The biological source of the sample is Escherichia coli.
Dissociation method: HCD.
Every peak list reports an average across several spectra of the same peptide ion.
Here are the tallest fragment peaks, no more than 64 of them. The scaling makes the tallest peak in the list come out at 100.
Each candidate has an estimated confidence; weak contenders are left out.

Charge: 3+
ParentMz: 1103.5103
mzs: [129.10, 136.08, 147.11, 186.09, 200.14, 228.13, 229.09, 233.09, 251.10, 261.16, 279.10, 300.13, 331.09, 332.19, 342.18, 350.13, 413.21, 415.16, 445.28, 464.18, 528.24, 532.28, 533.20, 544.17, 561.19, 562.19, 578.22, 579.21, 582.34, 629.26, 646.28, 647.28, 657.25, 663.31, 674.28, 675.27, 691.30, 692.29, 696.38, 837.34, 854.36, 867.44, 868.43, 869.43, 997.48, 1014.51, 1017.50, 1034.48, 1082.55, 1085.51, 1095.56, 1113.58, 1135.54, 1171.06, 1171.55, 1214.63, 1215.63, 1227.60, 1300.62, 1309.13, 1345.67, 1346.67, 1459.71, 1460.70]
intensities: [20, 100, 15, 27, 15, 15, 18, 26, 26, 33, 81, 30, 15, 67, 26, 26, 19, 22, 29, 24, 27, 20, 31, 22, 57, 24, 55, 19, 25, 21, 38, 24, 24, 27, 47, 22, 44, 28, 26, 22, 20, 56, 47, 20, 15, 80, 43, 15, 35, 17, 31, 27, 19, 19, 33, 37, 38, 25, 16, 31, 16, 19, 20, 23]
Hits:
* YDANN[Deamidated]IYLATTYSETQNMTVFGNNHIANK, 0.75
* YDAN[Deamidated]NIYLATTYSETQNMTVFGNNHIANK, 0.15
* YDANNIYLATTYSETQN[Deamidated]MTVFGNNHIANK, 0.10
The doubt is over which residue is modified.
Matched peaks for the first candidate:
y1-H2O	129.10
Imm-Y	136.08
y1	147.11
internal AN	186.09
internal NN	229.09
internal MT	233.09
a2	251.10
y2	261.16
b2	279.10
y3	332.19
b3	350.13
y4	445.28
b4	464.18
b5-H2O	561.19
b5-NH3	562.19
b5	579.21
y5	582.34
b6-H2O	674.28
b6-H2O isotope	675.27
b6	692.29
y6	696.38
b7-H2O	837.34
y8	867.44
y8 isotope	868.43
y8 2nd isotope	869.43
y9-NH3	997.48
y9	1014.51
y18++	1034.48
y10	1113.58
y20++	1135.54
y21++	1171.06
y21++ isotope	1171.55
y11	1214.63
y11 isotope	1215.63
y22++	1227.60
y23-NH3++	1300.62
y23++	1309.13
y12	1345.67
y12 isotope	1346.67
y13	1459.71
y13 isotope	1460.70